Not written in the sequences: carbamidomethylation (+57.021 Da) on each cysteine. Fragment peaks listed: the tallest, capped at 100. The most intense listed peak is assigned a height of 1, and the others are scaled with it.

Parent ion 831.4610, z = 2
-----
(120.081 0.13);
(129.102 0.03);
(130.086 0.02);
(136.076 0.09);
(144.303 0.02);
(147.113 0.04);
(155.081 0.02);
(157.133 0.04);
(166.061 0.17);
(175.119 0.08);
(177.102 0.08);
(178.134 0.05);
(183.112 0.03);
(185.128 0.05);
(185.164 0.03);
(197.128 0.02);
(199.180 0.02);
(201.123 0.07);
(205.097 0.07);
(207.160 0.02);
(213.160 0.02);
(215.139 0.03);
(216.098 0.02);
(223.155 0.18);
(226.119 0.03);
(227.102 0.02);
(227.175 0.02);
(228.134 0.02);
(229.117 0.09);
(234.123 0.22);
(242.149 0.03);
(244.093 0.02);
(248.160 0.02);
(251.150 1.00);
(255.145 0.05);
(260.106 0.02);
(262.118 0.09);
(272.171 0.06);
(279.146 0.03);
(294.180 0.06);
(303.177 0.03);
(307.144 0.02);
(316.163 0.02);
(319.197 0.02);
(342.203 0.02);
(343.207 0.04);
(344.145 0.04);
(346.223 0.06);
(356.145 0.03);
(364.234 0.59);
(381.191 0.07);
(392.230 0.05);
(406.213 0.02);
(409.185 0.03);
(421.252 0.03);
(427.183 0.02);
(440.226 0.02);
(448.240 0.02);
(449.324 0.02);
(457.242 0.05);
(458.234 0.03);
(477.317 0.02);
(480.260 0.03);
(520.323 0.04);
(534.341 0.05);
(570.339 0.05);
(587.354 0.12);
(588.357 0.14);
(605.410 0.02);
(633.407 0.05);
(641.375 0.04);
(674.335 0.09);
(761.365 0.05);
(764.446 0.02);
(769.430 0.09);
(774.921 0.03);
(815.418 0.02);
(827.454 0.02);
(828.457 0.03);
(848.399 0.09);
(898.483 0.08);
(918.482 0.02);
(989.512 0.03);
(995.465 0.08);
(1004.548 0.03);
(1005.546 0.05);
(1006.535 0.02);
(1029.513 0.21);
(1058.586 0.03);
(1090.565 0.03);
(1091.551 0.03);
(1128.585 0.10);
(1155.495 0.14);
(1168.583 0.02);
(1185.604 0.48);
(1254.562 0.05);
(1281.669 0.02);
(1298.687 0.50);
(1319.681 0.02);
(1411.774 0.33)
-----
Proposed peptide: LHILGVMEQAINAPR
ID confidence: confident, 99%
Modifications: none | Chemical formula: C73H124N22O20S | Precursor mass error: -0.5 ppm | Matched intensity: 58% | Backbone bonds with an ion: 13 of 14 | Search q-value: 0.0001
Identified fragments: 251.150: b2; 364.234: b3; 1298.687: y12; 1185.604: y11; 1411.774: y13; 1029.513: y9; 223.155: a2; 1128.585: y10; 769.430: y7; 175.119: y1; 898.483: y8; 272.171: y2; 346.223: b3-H2O; 185.128: internal AI; 534.341: b5; 255.145: y2-NH3; 633.407: b6; 570.339: y5; 343.207: y3; 641.375: y6; 157.133: internal AI-CO; 421.252: internal HILG; 774.921: y14(2+); 477.317: b4; 227.175: internal IL; 449.324: a4; 199.180: internal IL-CO; 440.226: y4-NH3; 1281.669: y12-NH3; 228.134: internal IN; 764.446: b7; 605.410: a6; 1168.583: y11-NH3
Likely interfering peptide: GFGFVCFSSPEEATK [z=2] - 147.113: y1; 205.097: b2; 248.160: y2; 262.118: b3; 319.197: y3; 409.185: b4; 448.240: y4; 674.335: y6; 761.365: y7; 848.399: y8; 995.465: y9; 1155.495: y10; 1254.562: y11

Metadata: Digestion was done with trypsin. Instrument used: Q Exactive. Fragmentation used: HCD.